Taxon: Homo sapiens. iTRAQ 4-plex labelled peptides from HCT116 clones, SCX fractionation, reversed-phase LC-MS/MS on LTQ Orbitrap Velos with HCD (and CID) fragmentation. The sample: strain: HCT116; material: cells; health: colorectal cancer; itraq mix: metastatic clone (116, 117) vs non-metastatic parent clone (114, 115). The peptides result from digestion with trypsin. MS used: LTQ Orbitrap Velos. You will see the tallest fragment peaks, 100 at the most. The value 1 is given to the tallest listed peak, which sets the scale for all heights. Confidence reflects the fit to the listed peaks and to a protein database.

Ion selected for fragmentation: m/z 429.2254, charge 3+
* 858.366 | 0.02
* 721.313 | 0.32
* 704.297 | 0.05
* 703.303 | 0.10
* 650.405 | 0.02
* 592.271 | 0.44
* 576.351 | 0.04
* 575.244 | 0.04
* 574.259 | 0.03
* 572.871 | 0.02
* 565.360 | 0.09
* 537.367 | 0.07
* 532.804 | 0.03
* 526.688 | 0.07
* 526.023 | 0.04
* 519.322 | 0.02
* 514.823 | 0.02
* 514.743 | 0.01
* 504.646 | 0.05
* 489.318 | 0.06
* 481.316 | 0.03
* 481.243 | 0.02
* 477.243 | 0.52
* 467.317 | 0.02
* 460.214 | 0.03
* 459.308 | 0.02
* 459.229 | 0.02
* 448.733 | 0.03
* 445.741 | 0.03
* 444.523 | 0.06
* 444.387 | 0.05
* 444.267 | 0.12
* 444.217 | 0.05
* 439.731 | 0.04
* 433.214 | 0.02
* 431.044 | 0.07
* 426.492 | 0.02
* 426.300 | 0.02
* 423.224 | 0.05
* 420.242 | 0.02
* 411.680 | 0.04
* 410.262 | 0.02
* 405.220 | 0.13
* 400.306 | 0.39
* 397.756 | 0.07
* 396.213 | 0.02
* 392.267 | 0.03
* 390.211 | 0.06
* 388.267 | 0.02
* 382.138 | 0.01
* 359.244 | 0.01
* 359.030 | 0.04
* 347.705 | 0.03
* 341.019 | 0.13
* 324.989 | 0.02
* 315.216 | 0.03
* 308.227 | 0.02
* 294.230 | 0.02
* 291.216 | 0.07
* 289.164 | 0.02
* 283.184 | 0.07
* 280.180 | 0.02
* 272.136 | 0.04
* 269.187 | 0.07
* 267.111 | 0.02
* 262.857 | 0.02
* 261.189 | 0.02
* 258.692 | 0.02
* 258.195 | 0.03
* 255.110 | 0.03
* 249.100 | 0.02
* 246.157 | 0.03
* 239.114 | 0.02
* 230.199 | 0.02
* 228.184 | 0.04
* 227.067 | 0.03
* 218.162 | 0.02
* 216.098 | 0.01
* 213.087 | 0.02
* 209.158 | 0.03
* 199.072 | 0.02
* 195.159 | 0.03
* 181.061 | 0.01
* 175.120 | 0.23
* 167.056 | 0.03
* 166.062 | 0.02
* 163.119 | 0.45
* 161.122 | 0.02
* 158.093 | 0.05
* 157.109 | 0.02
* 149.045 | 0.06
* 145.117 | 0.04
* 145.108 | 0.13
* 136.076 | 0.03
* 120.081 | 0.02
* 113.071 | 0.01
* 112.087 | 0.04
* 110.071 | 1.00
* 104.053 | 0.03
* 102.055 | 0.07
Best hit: (itraq4)-LGIHEDSTNR
Certainty: near certain, 99%
PTMs: an iTRAQ 4-plex tag on the N-terminus | Cleavages seen: 9 of 9 | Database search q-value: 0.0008 | Protein: Heat shock protein HSP 90-beta (HSP90AB1, P08238) | Protein's organism: Homo sapiens | Precursor neutral mass: 1284.654 Da
Explained peaks: 102.06 is Imm-E, 110.07 is Imm-H, 112.09 is Imm-R-NH3, 157.11 is y1-H2O, 158.09 is y1-NH3, 175.12 is y1, 216.10 is int(TN), 230.20 is a1, 239.11 is int(HE-CO), 249.10 is int(HE-H2O), 258.20 is b1, 267.11 is int(HE), 272.14 is y2-NH3, 283.18 is b4++, 289.16 is y2, 315.22 is b2, 347.71 is b5++, 382.14 is int(HED), 390.21 is y3, 396.21 is b6-H2O++, 400.31 is a3, 405.22 is b6++, 423.22 is parent-H2O+++, 439.73 is b7-H2O++, 448.73 is b7++, 459.23 is y4-H2O, 460.21 is y4-NH3, 477.24 is y4, 514.74 is y9++, 537.37 is a4, 565.36 is b4, 574.26 is y5-H2O, 575.24 is y5-NH3, 592.27 is y5, 703.30 is y6-H2O, 721.31 is y6, 858.37 is y7